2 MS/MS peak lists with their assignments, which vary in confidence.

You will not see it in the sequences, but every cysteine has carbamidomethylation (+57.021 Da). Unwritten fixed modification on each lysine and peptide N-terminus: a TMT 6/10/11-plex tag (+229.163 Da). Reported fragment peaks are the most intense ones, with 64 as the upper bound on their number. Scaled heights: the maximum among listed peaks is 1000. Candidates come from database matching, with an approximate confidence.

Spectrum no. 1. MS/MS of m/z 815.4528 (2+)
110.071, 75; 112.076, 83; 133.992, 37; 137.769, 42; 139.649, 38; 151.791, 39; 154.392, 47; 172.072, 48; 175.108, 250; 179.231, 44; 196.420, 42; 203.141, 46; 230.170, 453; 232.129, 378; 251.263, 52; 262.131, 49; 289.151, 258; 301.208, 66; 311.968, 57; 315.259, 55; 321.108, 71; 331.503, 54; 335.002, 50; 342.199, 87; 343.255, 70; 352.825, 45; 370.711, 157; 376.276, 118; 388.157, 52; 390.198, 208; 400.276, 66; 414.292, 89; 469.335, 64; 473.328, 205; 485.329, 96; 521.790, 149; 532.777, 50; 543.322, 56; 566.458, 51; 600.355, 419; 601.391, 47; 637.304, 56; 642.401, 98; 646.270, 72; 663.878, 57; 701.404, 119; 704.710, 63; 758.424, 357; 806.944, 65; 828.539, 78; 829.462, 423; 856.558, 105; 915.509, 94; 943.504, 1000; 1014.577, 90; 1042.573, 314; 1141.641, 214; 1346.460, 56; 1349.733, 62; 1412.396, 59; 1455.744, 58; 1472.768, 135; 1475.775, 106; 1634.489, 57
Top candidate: AIADTGANVVVTGGR
Reliability: 90%
Molecular formula: C66[13C]4H121N20[15N]O23 | Monoisotopic mass: 1628.9049 Da | Precursor error: -8.5 ppm | Explained intensity: 47% | Backbone bonds with an ion: 10 of 14 | Measured neutral mass: 1628.891 Da | Order not fixed by the main ion series: V11-R15
Assigned peaks:
- b_8, 943.504
- cleaved tag, 230.170
- b_7, 829.462
- b_4, 600.355
- b_6, 758.424
- b_9, 1042.573
- b_10, 1141.641
- b_5, 701.404
- b_3, 485.329
- a_8, 915.509
- a_9, 1014.577
- b_2, 414.292
- b_1, 301.208
- precursor-NH3++, 806.944

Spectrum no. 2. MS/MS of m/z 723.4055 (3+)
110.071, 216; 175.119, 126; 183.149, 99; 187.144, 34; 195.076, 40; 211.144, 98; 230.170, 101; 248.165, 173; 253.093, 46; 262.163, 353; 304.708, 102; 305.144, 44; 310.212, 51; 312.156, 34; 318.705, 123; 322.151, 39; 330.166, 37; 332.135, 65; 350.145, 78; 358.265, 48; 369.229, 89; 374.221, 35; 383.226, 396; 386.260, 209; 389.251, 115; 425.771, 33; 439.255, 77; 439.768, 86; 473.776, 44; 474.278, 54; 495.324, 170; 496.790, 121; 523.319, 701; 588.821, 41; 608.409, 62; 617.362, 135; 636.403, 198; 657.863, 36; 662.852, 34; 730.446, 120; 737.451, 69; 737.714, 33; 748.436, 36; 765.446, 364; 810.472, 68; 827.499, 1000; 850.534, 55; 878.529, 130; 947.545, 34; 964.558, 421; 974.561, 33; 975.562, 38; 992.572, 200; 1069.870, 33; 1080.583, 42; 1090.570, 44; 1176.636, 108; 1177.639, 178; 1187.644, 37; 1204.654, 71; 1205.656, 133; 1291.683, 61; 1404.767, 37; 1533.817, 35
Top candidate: GAVGPPGLDGLPGASGLPGPVGP
Reliability: 60%
Next best: MISASRAAVSRFVGTAASR isolated at M+1 (15%)
Measured neutral mass: 2167.195 Da
Assigned peaks (best match):
- b_7, 765.446
- b_8, 878.529
- cleaved tag, 230.170
- a_7, 737.451
- a_8, 850.534
- b_9-H2O, 975.562

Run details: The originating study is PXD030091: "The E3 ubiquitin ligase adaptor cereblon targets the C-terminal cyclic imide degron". The study covers Homo sapiens and Bos taurus. The sample: strain: HEK293T; material: cells. Protease: trypsin. Acquired on Orbitrap Fusion Lumos with HCD.